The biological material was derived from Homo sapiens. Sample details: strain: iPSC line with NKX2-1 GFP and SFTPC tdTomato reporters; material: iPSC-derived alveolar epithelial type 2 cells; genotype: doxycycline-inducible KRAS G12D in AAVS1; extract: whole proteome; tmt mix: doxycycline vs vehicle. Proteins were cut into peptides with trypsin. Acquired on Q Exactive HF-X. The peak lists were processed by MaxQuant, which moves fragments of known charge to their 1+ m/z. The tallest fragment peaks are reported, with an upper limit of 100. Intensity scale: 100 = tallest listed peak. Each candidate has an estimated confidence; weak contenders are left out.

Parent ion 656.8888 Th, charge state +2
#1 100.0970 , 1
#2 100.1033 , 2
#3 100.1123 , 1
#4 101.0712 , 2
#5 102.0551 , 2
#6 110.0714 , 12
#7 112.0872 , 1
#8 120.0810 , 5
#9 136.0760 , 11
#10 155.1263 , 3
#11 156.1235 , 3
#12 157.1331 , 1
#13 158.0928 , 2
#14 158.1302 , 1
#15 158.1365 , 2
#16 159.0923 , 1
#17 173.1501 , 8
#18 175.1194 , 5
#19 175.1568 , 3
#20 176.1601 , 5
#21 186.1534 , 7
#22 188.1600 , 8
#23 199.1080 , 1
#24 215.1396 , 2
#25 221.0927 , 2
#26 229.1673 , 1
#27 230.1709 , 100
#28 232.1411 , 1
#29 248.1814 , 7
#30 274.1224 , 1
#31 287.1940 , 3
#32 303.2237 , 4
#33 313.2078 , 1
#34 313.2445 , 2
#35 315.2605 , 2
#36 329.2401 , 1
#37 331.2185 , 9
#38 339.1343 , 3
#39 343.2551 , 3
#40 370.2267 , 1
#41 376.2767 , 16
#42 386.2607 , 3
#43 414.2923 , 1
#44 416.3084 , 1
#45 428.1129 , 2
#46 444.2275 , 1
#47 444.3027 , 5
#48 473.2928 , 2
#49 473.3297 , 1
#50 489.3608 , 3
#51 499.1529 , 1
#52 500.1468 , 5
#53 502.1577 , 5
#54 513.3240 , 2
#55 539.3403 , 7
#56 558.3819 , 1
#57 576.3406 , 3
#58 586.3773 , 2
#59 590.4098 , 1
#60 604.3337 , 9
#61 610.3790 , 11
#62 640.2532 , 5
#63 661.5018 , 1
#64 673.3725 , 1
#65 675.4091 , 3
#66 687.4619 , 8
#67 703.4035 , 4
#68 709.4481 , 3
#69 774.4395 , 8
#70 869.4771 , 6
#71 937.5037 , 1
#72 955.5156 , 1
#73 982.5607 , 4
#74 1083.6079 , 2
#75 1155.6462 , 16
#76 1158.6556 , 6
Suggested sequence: [TMT6plex]-TLC[Carbamidomethyl]VAYK[TMT6plex]
Reliability: confident
Modified residues: a TMT 6/10/11-plex tag on the N-terminus, carbamidomethylation on C3 and a TMT 6/10/11-plex tag on K7
Matched intensity: 54%
Source protein: Phospholipid-transporting ATPase IH (ATP11A, P98196)
Stretches of unproven order: none
Assignments: 376.28 is y1 | 539.34 is y2 | 610.38 is y3 | 709.45 is y4 | 869.48 is y5 | 982.56 is y6 | 331.22 is b1 | 444.30 is b2 | 604.33 is b3 | 703.40 is b4 | 774.44 is b5 | 937.50 is b6 | 303.22 is a1 | 416.31 is a2 | 576.34 is a3 | 675.41 is a4 | 444.23 is internal LC[Carbamidomethyl]VA | 136.08 is immonium Y | 230.17 is cleaved tag